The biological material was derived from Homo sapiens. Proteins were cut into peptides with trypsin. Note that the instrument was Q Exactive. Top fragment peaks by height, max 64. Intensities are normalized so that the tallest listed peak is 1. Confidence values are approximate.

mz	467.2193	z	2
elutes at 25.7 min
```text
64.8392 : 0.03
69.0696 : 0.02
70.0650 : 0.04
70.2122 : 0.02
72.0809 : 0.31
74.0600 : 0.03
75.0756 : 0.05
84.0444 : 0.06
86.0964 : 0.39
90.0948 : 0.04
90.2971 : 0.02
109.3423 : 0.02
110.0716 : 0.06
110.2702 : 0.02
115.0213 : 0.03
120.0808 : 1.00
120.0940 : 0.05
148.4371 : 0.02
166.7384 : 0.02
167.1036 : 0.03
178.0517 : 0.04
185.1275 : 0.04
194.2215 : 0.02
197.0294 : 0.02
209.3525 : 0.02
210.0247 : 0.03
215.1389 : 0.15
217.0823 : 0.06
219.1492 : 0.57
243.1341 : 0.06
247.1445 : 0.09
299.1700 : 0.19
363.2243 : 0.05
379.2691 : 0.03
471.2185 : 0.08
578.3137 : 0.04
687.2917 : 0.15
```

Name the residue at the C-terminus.
Arginine, symbol R.

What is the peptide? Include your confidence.
1. FVSEGDGGR[+10.0083] (prob. 95%)

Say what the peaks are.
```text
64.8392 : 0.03 [?]
69.0696 : 0.02 [?]
70.0650 : 0.04 [?]
70.2122 : 0.02 [?]
72.0809 : 0.31 [imm V]
74.0600 : 0.03 [?]
75.0756 : 0.05 [?]
84.0444 : 0.06 [imm E-H2O]
86.0964 : 0.39 [?]
90.0948 : 0.04 [?]
90.2971 : 0.02 [?]
109.3423 : 0.02 [?]
110.0716 : 0.06 [?]
110.2702 : 0.02 [?]
115.0213 : 0.03 [?]
120.0808 : 1.00 [imm F]
120.0940 : 0.05 [?]
148.4371 : 0.02 [?]
166.7384 : 0.02 [?]
167.1036 : 0.03 [?]
178.0517 : 0.04 [?]
185.1275 : 0.04 [y1]
194.2215 : 0.02 [?]
197.0294 : 0.02 [?]
209.3525 : 0.02 [?]
210.0247 : 0.03 [?]
215.1389 : 0.15 [?]
217.0823 : 0.06 [internal SE]
219.1492 : 0.57 [a2]
243.1341 : 0.06 [?]
247.1445 : 0.09 [b2]
299.1700 : 0.19 [y3]
363.2243 : 0.05 [?]
379.2691 : 0.03 [?]
471.2185 : 0.08 [y5]
578.3137 : 0.04 [?]
687.2917 : 0.15 [y7]
```

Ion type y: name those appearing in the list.
y1, y3, y5 and y7.

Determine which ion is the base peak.
The ion imm F accounts for m/z 120.0808: the immonium ion of phenylalanine.